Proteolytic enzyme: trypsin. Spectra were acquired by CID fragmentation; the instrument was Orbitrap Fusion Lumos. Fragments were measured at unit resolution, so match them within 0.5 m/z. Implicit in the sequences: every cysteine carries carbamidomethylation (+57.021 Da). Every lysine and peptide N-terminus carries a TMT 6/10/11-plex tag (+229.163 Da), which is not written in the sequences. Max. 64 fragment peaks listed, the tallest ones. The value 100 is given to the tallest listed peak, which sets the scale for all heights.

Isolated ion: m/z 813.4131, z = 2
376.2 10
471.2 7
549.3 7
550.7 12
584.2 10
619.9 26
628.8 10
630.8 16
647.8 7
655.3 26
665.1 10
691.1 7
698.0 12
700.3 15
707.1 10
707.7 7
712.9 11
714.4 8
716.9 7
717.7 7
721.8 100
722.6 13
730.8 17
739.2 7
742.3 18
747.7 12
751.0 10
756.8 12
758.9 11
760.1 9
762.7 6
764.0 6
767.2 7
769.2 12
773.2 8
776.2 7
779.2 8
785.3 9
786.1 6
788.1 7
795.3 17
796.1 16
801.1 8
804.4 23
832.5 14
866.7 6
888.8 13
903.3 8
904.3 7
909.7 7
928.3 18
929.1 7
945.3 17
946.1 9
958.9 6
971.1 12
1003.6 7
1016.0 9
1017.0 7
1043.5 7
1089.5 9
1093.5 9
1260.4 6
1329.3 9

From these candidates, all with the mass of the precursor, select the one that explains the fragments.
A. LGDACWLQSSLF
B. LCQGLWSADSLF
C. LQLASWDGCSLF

LQLASWDGCSLF, labeled C.

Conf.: 0.99
Explained peaks:
m/z 655.3: b4
m/z 804.4: p-H2O++
m/z 928.3: b6
m/z 742.3: b5
m/z 698.0: y6
m/z 971.1: y8
m/z 584.2: b3
m/z 1329.3: b10-H2O
m/z 714.4: a5
m/z 471.2: b2
m/z 929.1: b6 isotope
m/z 1043.5: b7
m/z 1260.4: b9